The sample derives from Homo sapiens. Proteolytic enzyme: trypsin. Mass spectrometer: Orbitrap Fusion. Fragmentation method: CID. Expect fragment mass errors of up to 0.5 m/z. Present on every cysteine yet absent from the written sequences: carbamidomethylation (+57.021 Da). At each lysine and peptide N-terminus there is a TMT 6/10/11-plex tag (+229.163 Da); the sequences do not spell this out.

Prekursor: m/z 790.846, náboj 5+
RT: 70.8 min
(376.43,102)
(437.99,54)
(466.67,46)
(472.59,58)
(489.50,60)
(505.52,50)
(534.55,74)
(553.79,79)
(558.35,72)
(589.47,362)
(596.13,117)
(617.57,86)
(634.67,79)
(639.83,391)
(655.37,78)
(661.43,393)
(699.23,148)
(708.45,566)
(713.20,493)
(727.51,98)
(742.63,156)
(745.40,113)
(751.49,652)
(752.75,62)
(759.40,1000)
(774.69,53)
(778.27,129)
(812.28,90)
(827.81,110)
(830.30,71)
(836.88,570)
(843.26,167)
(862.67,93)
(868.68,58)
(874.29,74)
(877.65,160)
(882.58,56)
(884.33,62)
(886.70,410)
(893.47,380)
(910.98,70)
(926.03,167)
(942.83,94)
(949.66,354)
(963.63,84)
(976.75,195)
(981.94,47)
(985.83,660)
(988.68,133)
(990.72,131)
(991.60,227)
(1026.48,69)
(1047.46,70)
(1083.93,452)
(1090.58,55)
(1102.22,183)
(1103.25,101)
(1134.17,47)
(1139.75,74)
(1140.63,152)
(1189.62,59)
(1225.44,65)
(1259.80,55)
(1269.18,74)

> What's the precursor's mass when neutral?
M = (m/z − 1.00728) × 5 = 3949.194 Da.

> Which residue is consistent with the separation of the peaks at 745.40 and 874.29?
The spacing comes out at 128.89. That corresponds to glutamate (E), residue mass 129.04.

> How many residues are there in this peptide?
Its length is 29 residues.

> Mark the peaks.
y(1)	376.43
y(4)	991.60
y(9)^2	751.49
y(13)^2	942.83
y(14)^3	661.43
y(19)^3	812.28
y(22)^3	988.68
b(5)	745.40
b(6)	874.29
b(10)^2	759.40
b(12)^2	843.26
b(13)^2	886.70
b(15)^2	985.83
b(17)^2	1083.93
b(18)^2	1140.63
b(19)^2	1189.62
b(20)^2	1225.44
b(15)-18^2	976.75
b(5)-18 or y(16)^3	727.51

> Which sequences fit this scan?
STAQQELDGKPASPTPVIVASHTANKEEK
Confidence: 99%

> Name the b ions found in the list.
b5, b6, b10, b12, b13, b15, b17, b18, b19 and b20.